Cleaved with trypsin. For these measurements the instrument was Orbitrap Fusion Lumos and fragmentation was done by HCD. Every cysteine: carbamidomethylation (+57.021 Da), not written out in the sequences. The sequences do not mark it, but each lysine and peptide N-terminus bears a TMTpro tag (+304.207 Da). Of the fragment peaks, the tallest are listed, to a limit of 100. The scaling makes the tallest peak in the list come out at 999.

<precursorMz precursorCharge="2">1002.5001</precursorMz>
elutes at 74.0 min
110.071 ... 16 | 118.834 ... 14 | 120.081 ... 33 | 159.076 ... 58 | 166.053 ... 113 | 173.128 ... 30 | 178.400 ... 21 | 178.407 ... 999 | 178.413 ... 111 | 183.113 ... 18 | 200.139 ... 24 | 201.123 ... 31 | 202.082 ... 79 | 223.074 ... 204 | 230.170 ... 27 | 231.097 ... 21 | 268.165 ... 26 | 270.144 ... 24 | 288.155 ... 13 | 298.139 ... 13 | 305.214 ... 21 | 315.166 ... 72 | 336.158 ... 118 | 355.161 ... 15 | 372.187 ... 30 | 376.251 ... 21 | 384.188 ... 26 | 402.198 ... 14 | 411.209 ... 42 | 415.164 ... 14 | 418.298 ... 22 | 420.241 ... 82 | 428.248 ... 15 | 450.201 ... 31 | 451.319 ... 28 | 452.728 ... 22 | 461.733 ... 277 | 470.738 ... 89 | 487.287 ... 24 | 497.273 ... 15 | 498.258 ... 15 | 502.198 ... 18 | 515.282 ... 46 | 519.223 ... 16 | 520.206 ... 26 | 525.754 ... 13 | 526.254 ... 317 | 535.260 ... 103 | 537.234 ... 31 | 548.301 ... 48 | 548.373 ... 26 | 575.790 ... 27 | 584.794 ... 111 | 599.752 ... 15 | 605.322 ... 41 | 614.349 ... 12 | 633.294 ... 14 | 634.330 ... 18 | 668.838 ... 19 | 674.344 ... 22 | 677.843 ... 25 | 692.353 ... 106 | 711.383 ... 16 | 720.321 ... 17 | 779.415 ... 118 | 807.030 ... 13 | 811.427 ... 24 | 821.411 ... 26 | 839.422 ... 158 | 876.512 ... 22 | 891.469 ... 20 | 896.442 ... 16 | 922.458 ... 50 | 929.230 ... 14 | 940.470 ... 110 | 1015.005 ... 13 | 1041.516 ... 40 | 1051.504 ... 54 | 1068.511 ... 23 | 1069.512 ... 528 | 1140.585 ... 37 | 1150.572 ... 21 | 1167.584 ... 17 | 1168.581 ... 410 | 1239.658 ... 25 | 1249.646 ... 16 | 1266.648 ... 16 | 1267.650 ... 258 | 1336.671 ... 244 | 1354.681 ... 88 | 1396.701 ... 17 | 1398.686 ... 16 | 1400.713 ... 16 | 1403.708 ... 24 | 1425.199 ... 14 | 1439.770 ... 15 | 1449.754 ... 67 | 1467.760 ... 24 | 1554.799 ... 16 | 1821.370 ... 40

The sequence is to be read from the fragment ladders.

Given a precursor m/z of 1002.5001 and a charge of 2+, the neutral mass equals 2002.986 Da.

With water plus a proton (19.018) as the starting point, the y ladder from the C-terminus reads:
y1 166.053: +147.035 = M(+15.99)
y2 223.074: +57.021 = G
y3 336.158: +113.084 = L/I
y4 450.201: +114.043 = N
y5 537.234: +87.033 = S
Taking the last y ion from MH+ leaves 1466.76 = unidentified residues

b ladder, read from the N-terminal end, beginning with a proton (1.007):
b1 420.241: +419.234 = D with the terminal +304.21
b2 548.301: +128.060 = Q
b3 605.322: +57.021 = G
b4 692.353: +87.031 = S
b5 839.422: +147.069 = F
b6 940.470: +101.048 = T
b7 1069.512: +129.042 = E
b8 1168.581: +99.069 = V
b9 1267.650: +99.069 = V
b10 1354.681: +87.031 = S
b11 1467.760: +113.079 = L/I
b12 1554.799: +87.039 = S

The peptide assignment is DQGSFTEVVSISNLGM(ox), for which the calculated mass is 2002.984 Da. Caveat: nothing in these steps tells L from I.

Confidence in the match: very high
Matched peaks: 1069.51 [b7+], 1168.58 [b8+], 1267.65 [b9+], 1336.67 [b10-H2O+], 223.07 [y2+], 839.42 [b5+], 336.16 [y3+], 166.05 [y1+], 940.47 [b6+], 692.35 [b4+], 1354.68 [b10+], 420.24 [b1+], 202.08 [int(SN)], 315.17 [int(ISN)], 1449.75 [b11-H2O+], 159.08 [y2-CH4SO+], 1051.50 [b7-H2O+], 922.46 [b6-H2O+], 548.30 [b2+], 605.32 [b3+], 1041.52 [a7+], 1140.59 [a8+], 120.08 [immonium F], 537.23 [y5+], 201.12 [int(SI)], 450.20 [y4+], 372.19 [int(SNLG)], 173.13 [int(SI-CO)], 821.41 [b5-H2O+], 520.21 [y5-NH3+], 1239.66 [a9+], 811.43 [a5+], 1467.76 [b11+], 270.14 [int(SIS-H2O)], 674.34 [b4-H2O+], 305.21 [whole tag], 231.10 [int(TE)], 1150.57 [b8-H2O+], 183.11 [int(SI-H2O)], 720.32 [y7-NH3+], 1249.65 [b9-H2O+], 1554.80 [b12+], 519.22 [y5-H2O+], 1439.77 [a11+], 428.25 [int(ISNL)], 402.20 [int(SISN)], 633.29 [y6-NH3+], 288.16 [int(SIS)]